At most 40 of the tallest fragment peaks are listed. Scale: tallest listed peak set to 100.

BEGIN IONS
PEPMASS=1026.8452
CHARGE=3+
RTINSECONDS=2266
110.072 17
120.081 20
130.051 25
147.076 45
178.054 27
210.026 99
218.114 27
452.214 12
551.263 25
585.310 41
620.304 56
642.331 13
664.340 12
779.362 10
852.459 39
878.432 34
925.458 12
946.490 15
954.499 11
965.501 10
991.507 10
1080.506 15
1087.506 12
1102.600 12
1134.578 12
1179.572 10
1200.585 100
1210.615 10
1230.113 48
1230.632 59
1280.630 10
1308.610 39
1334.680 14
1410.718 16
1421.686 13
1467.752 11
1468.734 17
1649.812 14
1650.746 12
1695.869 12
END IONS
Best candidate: KDNYVPDVSALQVDLIEVDSDTKDMLR
Assignment confidence: fairly confident
Error: -2.9 ppm | Intensity explained: 34% | Cleavages seen: 7 of 26 | Neutral mass: 3077.514 Da | Order not fixed by the main ion series: K1-V5, P6-V13, D14-L15, D19-S20, D21-R27
Annotated peaks:
878.432  y7
1080.506  y9 +DS
1179.572  y10 +V
1308.610  y11 +E
1421.686  y12 +I
1649.812  y14 +DL
1230.113  y22^2
620.304  b5
991.507  b18-NH3^2
1200.585  b22-NH3^2

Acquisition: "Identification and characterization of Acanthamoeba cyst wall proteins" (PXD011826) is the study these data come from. Sample source (organism): Acanthamoeba castellanii str. Neff. The sample: strain: Neff; material: purified mature cyst walls. The protein sample was treated with trypsin for digestion.